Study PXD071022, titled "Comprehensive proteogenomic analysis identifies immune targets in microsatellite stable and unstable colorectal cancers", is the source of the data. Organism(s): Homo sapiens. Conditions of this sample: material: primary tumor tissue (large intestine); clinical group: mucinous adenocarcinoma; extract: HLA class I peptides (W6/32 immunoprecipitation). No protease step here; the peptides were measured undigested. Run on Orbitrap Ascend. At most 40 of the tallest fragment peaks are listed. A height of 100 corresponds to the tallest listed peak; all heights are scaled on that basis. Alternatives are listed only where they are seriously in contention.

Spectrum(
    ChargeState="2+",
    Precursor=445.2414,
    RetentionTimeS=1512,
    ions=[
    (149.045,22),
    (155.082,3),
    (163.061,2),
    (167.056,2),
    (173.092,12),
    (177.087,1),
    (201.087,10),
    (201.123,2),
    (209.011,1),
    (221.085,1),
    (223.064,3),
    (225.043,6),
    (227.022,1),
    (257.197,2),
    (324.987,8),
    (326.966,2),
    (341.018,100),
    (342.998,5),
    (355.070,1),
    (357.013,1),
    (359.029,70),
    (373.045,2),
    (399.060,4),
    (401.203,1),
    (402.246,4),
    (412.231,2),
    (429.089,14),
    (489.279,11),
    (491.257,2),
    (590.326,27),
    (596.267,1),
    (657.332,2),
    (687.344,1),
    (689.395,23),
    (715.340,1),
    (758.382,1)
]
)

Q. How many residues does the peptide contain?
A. A total of 9 residues.

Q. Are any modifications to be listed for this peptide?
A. No, none.

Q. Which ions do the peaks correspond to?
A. y4 402.246 | y5 489.279 | y6 590.326 | y7 689.395 | b2 201.087 | b4 401.203 | a2 173.092

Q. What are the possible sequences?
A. AEVTSGARV (prob. 90%); alternatively AEISSRNL (prob. 5%)
The fragments do not clearly separate these candidates.

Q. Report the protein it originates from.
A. Armadillo repeat-containing X-linked protein 4 (ARMCX4, Q5H9R4), residues 370 to 378.